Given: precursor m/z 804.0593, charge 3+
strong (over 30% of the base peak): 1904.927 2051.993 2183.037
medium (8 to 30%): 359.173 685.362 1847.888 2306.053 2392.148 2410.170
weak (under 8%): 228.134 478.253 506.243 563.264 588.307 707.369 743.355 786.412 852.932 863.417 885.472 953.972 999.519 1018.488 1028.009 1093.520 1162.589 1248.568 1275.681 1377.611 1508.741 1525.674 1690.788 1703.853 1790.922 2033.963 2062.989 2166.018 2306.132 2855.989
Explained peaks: 2051.993 (y19); 2183.037 (y20); 1904.927 (y18); 1847.888 (y17); 2410.170 (p); 685.362 (y6); 359.173 (b3); 786.412 (y7); 506.243 (b4); 863.417 (b16++); 228.134 (b2); 2033.963 (y19-H2O); 1525.674 (b14); 1703.853 (y15); 2166.018 (y20-NH3); 1248.568 (b12); 1162.589 (y10); 885.472 (y8); 563.264 (b5); 1275.681 (y11); 999.519 (y9); 588.307 (y5)
Possible peptides:
* NLMFGGSGYAHLYNVTPQGEVR - 99%
Mods: none
Elemental formula: C107H160N30O32S
Error: +1.0 ppm
From protein: Iron complex outermembrane recepter protein (SAMN05444388_10522, A0A1M5NIL7)
Taxon: Flavobacterium johnsoniae
Neutral mass: 2409.156 Da
Residues whose order the peaks leave open: N1-L2, G6-S7, G8-H11, Q18-R22

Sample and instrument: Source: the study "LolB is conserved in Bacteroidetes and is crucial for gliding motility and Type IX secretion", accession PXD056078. The sample originates from Flavobacterium johnsoniae. Outer membrane fractions of Flavobacterium johnsoniae wild type and lolA1 or lolB1 deletion strains grown in rich CYE medium were compared by label-free proteomics. The aim was to see which outer membrane proteins and lipoproteins, especially gliding and Type IX secretion components, depend on LolA1 and LolB1. The proteins had been digested by trypsin. The instrument was timsTOF Pro.